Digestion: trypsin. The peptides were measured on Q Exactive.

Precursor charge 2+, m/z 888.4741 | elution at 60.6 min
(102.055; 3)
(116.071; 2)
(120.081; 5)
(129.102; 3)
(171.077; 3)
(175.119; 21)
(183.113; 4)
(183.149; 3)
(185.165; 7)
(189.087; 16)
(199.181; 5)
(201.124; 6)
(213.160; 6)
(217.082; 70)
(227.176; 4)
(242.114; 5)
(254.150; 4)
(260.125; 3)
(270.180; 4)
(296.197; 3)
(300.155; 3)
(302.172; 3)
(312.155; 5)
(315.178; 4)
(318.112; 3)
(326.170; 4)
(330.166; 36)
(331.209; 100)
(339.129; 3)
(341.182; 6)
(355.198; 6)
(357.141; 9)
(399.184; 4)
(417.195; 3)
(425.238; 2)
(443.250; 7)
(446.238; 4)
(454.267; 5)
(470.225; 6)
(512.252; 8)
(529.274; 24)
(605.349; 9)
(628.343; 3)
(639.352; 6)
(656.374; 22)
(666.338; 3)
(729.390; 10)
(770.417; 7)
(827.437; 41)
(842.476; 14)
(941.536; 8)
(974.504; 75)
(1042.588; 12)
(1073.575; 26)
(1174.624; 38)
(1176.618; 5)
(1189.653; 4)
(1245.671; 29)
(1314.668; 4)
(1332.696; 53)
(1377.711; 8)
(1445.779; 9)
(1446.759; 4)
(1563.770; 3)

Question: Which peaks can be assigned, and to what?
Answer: y_1 +R = 175.12, y_4 +PEQ = 529.27, y_5 +V = 628.34, y_6 +T = 729.39, y_7 +I = 842.48, y_8 +V = 941.54, y_9 +T = 1042.59, y_10 +F = 1189.65, y_12 +MG = 1377.71, y_14 +GE = 1563.77, b_2 +VL = 213.16, b_3 +G = 270.18, b_5-H2O = 512.25, a_2 = 185.17, imm(E) = 102.06, imm(F) = 120.08

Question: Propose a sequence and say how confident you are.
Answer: VLGEMGFTVITVPEQR [99%]
Probably co-isolated: SEILSATVFGNPIDGVR (2+), giving b_2 = 217.08, b_3 = 330.17, y_3 = 331.21, b_4 = 443.25, y_4 = 446.24, y_6 = 656.37, y_7 = 770.42, y_8 = 827.44, y_9 = 974.50, y_10 = 1073.58, y_11 = 1174.62, y_13 = 1332.70, y_14 = 1445.78